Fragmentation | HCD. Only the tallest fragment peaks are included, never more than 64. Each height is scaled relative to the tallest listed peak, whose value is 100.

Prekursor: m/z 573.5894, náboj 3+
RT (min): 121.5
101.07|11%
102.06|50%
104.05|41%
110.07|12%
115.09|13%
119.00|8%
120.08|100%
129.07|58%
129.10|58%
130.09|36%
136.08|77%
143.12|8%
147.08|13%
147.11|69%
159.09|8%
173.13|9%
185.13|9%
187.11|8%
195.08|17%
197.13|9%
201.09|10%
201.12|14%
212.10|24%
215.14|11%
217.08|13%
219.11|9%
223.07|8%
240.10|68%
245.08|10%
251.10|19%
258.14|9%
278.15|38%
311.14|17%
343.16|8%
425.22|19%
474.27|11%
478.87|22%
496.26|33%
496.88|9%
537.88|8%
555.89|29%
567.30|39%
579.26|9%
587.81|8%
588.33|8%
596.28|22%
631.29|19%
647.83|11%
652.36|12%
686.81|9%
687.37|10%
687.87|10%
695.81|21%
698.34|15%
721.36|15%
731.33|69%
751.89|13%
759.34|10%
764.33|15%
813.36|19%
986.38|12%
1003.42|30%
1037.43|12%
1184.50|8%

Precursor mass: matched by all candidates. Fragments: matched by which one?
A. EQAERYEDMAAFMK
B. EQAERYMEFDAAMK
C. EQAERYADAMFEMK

Option: A; peptide: EQAERYEDMAAFMK. Matches (b and y ions) = 10 for A, 7 for B and 6 for C.

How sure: very strong
Identified fragments:
| m/z | ion |
|---|---|
| 147.11 | y(1) |
| 278.15 | y(2) |
| 425.22 | y(3) |
| 496.26 | y(4) |
| 567.30 | y(5) |
| 698.34 | y(6) |
| 813.36 | y(7) |
| 631.29 | y(10) 2+ |
| 695.81 | y(11) 2+ |
| 731.33 | y(12) 2+ |
| 129.10 | y(1)-H2O |
| 130.09 | y(1)-NH3 |
| 686.81 | y(11)-H2O 2+ |
| 240.10 | b(2)-H2O |
| 311.14 | b(3)-H2O |
| 596.28 | b(5)-H2O |
| 1003.42 | b(8)-H2O |
| 102.06 | a(1) |
| 201.09 | internal AE |
| 217.08 | internal ED-CO |
| 219.11 | internal AF |
| 245.08 | internal ED |
| 101.07 | Q immonium |
| 104.05 | M immonium |
| 120.08 | F immonium |
| 136.08 | Y immonium |